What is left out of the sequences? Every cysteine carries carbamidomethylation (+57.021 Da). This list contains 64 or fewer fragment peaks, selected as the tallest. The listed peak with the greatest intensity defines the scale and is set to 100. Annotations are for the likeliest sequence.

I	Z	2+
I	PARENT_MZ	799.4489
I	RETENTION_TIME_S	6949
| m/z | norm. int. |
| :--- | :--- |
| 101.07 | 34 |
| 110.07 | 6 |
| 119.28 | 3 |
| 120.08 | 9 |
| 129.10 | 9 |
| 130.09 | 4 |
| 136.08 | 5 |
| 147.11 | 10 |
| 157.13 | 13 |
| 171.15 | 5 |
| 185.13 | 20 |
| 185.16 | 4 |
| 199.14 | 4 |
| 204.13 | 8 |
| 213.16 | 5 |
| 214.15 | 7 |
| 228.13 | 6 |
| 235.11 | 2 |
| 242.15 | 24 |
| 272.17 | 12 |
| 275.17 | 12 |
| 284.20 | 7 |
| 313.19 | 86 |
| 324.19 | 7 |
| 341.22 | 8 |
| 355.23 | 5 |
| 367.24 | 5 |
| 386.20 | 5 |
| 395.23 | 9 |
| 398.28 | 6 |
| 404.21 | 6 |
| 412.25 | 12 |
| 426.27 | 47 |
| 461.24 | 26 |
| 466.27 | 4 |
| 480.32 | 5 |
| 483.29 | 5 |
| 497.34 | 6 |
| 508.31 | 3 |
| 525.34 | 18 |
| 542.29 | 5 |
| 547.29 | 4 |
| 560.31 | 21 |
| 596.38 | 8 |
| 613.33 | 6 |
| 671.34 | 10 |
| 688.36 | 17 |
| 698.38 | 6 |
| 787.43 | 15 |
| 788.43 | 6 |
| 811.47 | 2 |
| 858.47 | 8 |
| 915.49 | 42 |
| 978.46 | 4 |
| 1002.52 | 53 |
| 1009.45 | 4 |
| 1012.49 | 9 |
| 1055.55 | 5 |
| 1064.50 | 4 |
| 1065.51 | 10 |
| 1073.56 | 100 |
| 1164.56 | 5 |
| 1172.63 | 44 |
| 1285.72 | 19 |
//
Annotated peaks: 147.11 (y1); 204.13 (y2); 275.17 (y3); 404.21 (y4); 461.24 (y5); 560.31 (y6); 688.36 (y7); 787.43 (y8); 858.47 (y9); 915.49 (y10); 1002.52 (y11); 1073.56 (y12); 1172.63 (y13); 1285.72 (y14); 185.13 (b2); 313.19 (b3); 426.27 (b4); 525.34 (b5); 596.38 (b6); 811.47 (b9); 129.10 (y1-18); 130.09 (y1-17); 386.20 (y4-18); 542.29 (y6-18); 671.34 (y7-17); 1055.55 (y12-18); 698.38 (y15-18^2); 508.31 (b5-17); 157.13 (a2); 398.28 (a4); 185.16 (internal LV-28); 213.16 (internal LV); 214.15 (internal LQ-28); 228.13 (internal VQ); 242.15 (internal LQ); 284.20 (internal LVA); 341.22 (internal QLV); 355.23 (internal LQL); 412.25 (internal QLVA); 101.07 (imm(Q))
Possible sequences:
1) ALQLVASGAVQVGEAGK - 0.99
Calculated mass: 1596.8835 Da | Precursor error: -0.2 ppm | Matched intensity: 84% | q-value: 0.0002 | Neutral mass: 1596.883 Da | Peptide ends: one end was not made by the enzyme

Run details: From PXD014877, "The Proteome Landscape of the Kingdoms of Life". Experimental condition: organism: Gallus gallus; fraction: high-pH fraction 7. Cleavage enzyme: trypsin. Fragmentation by HCD; spectra measured on Q Exactive.